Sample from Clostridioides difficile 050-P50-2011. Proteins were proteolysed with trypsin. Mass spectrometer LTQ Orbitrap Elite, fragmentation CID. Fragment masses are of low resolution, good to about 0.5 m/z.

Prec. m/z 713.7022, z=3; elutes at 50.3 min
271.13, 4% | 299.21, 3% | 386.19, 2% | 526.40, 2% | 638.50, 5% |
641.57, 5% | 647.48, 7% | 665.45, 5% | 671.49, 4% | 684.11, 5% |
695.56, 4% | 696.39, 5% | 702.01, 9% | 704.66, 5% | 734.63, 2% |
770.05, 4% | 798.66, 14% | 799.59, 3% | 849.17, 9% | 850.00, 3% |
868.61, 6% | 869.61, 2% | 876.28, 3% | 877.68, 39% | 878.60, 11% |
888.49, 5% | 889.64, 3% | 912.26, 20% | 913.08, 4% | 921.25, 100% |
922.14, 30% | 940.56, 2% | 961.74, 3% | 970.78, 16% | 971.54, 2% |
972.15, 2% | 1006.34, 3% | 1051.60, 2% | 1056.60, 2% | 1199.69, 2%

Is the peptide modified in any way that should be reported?
Modifications to report: none.

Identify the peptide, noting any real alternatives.
AGAVSGTGATDSIANTTFEIKK
Est. probability: 99%
Alternative assignments: -

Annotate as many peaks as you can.
y18 2+ = 921.25, y17 2+ = 877.68, y18-H2O 2+ = 912.26, y19 2+ = 970.78, y15 2+ = 798.66, y16 2+ = 849.17, b11 = 888.49, y14 2+ = 770.05, a4 = 271.13, b4 = 299.21, y20 2+ = 1006.34, b11 iso1 = 889.64, y9 = 1051.60, y13 2+ = 734.63, b5 = 386.19

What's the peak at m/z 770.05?
Ion y14 2+ is the peak at m/z 770.05: the last 14 residues (ATDSIANTTFEIKK), charge 2+.